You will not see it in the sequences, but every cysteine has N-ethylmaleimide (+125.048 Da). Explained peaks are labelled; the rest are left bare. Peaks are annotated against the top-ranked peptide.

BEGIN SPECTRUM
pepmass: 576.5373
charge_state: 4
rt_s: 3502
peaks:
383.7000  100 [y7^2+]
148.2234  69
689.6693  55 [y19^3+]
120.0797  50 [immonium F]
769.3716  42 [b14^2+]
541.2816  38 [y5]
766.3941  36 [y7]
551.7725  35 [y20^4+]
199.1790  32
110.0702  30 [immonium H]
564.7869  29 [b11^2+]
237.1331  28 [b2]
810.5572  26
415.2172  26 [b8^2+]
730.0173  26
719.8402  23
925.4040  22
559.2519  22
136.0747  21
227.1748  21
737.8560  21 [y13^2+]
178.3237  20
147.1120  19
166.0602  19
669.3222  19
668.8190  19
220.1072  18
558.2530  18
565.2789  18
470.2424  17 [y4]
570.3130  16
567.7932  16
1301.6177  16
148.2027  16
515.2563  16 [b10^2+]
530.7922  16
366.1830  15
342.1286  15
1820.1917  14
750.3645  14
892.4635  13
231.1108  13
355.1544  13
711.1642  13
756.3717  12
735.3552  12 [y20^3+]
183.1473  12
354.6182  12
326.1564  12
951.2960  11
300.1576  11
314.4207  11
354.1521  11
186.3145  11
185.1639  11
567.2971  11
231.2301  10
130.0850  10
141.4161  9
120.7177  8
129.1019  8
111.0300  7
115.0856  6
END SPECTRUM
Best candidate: VHADGLVHAEVFFDPQAHTGR
Probability: 90%
Formula: C103H151N31O30
Precursor mass error: -1.8 ppm
Explained intensity: 40%
Cleavages seen: 8 of 20
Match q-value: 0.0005
Order not shown by the fragments: A3-H8, A9-E10, F12-D14, P15-Q16, H18-R21

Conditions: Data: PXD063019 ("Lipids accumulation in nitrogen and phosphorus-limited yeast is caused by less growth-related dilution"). Species listed for the study: Yarrowia lipolytica and Rhodotorula toruloides. The proteins underwent trypsin digestion. Fragmented using HCD.